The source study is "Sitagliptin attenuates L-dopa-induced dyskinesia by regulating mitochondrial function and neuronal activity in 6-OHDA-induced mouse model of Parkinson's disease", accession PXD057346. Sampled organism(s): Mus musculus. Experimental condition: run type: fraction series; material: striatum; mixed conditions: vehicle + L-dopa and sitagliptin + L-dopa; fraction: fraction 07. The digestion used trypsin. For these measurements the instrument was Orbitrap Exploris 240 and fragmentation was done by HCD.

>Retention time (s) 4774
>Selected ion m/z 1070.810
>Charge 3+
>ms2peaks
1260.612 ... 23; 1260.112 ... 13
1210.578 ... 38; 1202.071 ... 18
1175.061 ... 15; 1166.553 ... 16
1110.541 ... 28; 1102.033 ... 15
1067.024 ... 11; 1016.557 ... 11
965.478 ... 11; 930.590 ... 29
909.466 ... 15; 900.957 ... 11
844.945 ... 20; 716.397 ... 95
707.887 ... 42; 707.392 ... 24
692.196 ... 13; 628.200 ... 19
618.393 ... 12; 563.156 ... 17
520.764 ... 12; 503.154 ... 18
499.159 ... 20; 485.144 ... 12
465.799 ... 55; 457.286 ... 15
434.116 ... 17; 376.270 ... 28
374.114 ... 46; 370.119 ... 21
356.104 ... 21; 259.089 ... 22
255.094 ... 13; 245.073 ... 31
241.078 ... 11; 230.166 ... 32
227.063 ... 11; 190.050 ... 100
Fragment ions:
- 376.27: y1
- 618.39: y3
- 930.59: y5
- 465.80: y5++
- 716.40: y10++
- 844.95: y13++
- 909.47: y14++
- 1067.02: y16++
- 1110.54: y17++
- 1175.06: y18++
- 1210.58: y19++
- 1260.11: y20++
- 190.05: b1
- 434.12: b3
- 563.16: b4
- 692.20: b5
- 457.29: y5-NH3++
- 707.39: y10-H2O++
- 707.89: y10-NH3++
- 900.96: y14-NH3++
- 965.48: y15-NH3++
- 1102.03: y17-NH3++
- 1166.55: y18-NH3++
- 1202.07: y19-NH3++
- 255.09: b2-CH4SO
- 370.12: b3-CH4SO
- 499.16: b4-CH4SO
- 628.20: b5-CH4SO
- 227.06: internal-ED-H2O
- 241.08: internal-EE-H2O
- 245.07: internal-ED
- 259.09: internal-EE
- 356.10: internal-EDE-H2O
- 374.11: internal-EDE
- 503.15: internal-EDEE
- 230.17: whole tag
- 1260.61: y20++ 13C
Proposed sequence: (ac)-M(ox)EDEEVAESWEEAADSGEIDRRLEK(tmt)
Confidence: 99%
Next best: none
Elemental formula: C130[13C]4H209N34[15N]O54S | Intensity explained: 96% | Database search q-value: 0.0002 | Protein: SUZ RNA-binding domain-containing (Szrd1, Q6NXN1) | Order not fixed by the main ion series: E2-D3, W10-E11, A13-D15, S16-D20, L23-E24